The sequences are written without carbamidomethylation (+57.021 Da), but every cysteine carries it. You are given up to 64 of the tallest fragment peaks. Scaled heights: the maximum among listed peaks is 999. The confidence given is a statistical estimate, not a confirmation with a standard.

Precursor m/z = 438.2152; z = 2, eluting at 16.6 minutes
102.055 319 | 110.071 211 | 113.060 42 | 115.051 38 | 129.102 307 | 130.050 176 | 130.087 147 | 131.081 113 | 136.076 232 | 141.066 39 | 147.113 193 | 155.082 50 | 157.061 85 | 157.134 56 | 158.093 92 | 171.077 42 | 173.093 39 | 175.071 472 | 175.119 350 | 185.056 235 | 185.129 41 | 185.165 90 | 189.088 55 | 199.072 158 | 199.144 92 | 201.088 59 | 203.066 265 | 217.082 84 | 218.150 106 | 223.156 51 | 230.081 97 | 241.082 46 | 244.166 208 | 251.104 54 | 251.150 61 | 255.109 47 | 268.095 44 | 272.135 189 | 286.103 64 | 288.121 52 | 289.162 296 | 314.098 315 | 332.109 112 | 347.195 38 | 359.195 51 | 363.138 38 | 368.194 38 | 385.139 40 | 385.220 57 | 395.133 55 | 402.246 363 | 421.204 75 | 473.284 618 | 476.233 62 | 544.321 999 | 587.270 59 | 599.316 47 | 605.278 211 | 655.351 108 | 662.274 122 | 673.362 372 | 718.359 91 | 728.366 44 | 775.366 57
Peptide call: DSEAAINR 99%
Modifications: none
Calculated mass: 874.4145 Da
Share of listed intensity explained: 62%
Measured neutral mass: 874.416 Da
Specificity: one end was not made by the enzyme
Order not shown by the fragments: D1-S2
Assignments:
| m/z | ion |
|---|---|
| 102.055 | imm. E |
| 157.134 | internal AI-28 |
| 158.093 | y1-17 |
| 173.093 | internal EA-28 |
| 175.071 | a2 |
| 175.119 | y1 |
| 185.056 | b2-18 |
| 185.129 | internal AI |
| 189.088 | internal SE-28 |
| 199.072 | internal SE-18 |
| 201.088 | internal EA |
| 203.066 | b2 |
| 217.082 | internal SE |
| 272.135 | y2-17 |
| 288.121 | internal SEA |
| 289.162 | y2 |
| 314.098 | b3-18 |
| 332.109 | b3 |
| 385.139 | b4-18 |
| 385.220 | y3-17 |
| 402.246 | y3 |
| 473.284 | y4 |
| 544.321 | y5 |
| 587.270 | b6 |
| 655.351 | y6-18 |
| 673.362 | y6 |

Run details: The study's record names Homo sapiens and Mus musculus. Digestion enzyme: trypsin. The measurements used Q Exactive as the mass spectrometer and HCD for fragmentation.